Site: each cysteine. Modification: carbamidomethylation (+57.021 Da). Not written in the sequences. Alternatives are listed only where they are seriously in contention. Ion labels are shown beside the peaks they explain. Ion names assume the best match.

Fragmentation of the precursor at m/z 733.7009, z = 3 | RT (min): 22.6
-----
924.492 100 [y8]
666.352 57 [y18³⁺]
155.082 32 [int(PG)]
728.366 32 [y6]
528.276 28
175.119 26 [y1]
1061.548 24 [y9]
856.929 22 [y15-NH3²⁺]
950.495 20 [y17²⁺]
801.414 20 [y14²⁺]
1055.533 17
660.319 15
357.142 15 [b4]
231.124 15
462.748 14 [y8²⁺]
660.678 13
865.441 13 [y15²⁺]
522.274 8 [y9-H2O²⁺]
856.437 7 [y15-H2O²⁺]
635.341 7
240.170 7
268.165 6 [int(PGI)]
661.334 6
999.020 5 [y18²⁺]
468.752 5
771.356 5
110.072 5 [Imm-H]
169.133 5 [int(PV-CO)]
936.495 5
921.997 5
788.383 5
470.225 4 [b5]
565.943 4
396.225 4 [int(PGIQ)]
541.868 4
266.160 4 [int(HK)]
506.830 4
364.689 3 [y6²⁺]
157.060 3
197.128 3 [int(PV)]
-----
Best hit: SDPGIQSTSHKHPVTTVHDR
How sure: very likely
Other possibilities: none
Monoisotopic mass: 2198.0828 Da
Precursor mass error: -0.9 ppm
Explained intensity: 75%
Source protein: Uncharacterized protein C9orf43 (C9orf43, Q8TAL5)
Protein positions: 322-341
Protein's organism: Homo sapiens
Precursor neutral mass: 2198.081 Da

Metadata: The sample was obtained from Homo sapiens. Enzyme used for proteolysis: trypsin. Ions fragmented via HCD.